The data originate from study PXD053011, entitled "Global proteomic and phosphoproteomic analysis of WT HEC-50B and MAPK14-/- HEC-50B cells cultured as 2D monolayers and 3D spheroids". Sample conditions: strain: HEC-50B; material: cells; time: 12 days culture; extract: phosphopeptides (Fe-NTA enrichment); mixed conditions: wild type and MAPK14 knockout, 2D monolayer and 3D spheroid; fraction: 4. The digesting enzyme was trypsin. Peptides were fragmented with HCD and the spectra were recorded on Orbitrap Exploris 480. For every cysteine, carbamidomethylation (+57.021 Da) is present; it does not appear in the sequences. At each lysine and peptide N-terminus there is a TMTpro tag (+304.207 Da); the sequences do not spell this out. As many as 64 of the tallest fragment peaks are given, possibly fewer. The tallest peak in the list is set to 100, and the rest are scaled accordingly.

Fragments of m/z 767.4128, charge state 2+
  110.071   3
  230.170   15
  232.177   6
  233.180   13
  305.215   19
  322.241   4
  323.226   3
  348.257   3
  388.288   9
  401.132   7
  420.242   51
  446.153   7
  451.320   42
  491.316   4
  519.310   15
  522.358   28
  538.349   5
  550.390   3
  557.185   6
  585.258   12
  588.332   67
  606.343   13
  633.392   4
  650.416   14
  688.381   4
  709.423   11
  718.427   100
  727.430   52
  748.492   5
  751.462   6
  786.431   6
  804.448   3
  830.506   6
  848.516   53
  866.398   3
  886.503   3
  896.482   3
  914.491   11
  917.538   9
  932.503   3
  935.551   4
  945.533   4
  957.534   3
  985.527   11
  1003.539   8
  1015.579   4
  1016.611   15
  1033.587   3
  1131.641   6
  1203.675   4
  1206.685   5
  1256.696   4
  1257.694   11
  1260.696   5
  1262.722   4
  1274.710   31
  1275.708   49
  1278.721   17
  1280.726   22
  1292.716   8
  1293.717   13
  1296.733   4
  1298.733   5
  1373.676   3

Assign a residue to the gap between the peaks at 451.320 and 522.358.
Gap: 71.038 | Match: alanine (A) | Residue mass: 71.037

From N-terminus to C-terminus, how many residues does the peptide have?
8 residues long.

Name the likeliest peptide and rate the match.
DVS[Phospho]PTQAK
Estimated confidence: very high, 99%

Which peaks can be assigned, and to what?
[(718.43, "prec-H3PO4++"), (588.33, "b3-H3PO4"), (848.52, "y5"), (420.24, "b1"), (451.32, "y1"), (522.36, "y2"), (305.22, "tag ion"), (519.31, "b2"), (1016.61, "y7-H3PO4"), (650.42, "y3"), (985.53, "b7-H3PO4"), (914.49, "b6-H3PO4"), (917.54, "y6-H3PO4"), (786.43, "b5-H3PO4"), (751.46, "y4"), (830.51, "y5-H2O"), (491.32, "a2"), (633.39, "y3-NH3"), (866.40, "b5-H2O")]

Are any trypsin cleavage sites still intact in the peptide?
The peptide contains none.

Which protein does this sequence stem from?
Conserved oligomeric Golgi complex subunit 1 (COG1, Q8WTW3), residues 546 to 553.

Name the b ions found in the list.
b1 and b2.

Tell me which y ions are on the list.
y1, y2, y3, y4 and y5.